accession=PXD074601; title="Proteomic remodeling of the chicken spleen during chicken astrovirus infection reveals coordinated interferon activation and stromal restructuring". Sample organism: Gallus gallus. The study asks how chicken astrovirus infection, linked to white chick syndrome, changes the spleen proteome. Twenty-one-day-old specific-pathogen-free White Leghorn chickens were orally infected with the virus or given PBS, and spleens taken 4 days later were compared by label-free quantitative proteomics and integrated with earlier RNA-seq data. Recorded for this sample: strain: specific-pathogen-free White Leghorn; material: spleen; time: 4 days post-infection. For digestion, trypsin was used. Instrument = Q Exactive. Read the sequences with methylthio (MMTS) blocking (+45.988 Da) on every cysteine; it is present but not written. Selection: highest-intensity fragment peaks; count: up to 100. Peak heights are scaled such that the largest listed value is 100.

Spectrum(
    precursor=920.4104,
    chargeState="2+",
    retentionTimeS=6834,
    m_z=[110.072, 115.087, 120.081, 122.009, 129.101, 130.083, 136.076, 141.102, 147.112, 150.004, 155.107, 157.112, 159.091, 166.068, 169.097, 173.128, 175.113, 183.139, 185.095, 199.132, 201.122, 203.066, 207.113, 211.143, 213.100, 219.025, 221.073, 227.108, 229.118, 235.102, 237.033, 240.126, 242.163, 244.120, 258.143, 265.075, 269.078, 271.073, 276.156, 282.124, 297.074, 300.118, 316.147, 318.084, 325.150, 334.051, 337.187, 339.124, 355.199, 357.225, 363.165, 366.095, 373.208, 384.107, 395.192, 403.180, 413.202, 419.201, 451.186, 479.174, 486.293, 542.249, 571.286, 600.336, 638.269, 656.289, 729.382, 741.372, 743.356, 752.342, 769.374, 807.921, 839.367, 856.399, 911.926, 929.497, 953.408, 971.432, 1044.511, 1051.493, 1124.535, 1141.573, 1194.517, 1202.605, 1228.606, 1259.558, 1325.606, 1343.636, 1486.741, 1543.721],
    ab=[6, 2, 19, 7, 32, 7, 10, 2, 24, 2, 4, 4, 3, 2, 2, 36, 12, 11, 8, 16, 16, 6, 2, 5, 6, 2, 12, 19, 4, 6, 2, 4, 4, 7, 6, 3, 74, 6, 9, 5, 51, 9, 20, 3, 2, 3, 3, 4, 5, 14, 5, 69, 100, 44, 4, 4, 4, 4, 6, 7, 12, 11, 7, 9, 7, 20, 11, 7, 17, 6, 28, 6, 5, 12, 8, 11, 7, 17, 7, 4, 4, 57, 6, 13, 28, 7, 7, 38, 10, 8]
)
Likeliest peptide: CFSIDSPDSLENIPEK
Est. probability: 99%
Mods: only the fixed ones; Theoretical neutral mass: 1838.8067 Da; Precursor error: -0.2 ppm; Share of listed intensity explained: 65%; Cleavages seen: 13 of 15; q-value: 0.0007; Neutral mass: 1838.806 Da; Peptide ends: one end was not made by the enzyme
Ion assignments:
  120.081 imm F
  122.009 a1
  129.101 y1-18
  147.112 y1
  173.128 SI-28 internal
  201.122 SI internal
  203.066 DS internal
  211.143 IP internal
  229.118 ID internal
  258.143 y2-18
  269.078 a2
  276.156 y2
  297.074 b2
  300.118 DSP internal
  355.199 y3-18
  366.095 b3-18
  373.208 y3
  384.107 b3
  403.180 SIDS internal
  413.202 IDSP internal
  479.174 b4-18
  486.293 y4
  542.249 PDSLE internal
  571.286 y10(2+)
  600.336 y5
  656.289 PDSLEN internal
  729.382 y6
  929.497 y8
  1044.511 y9
  1124.535 y10-17
  1141.573 y10
  1228.606 y11
  1325.606 y12-18
  1343.636 y12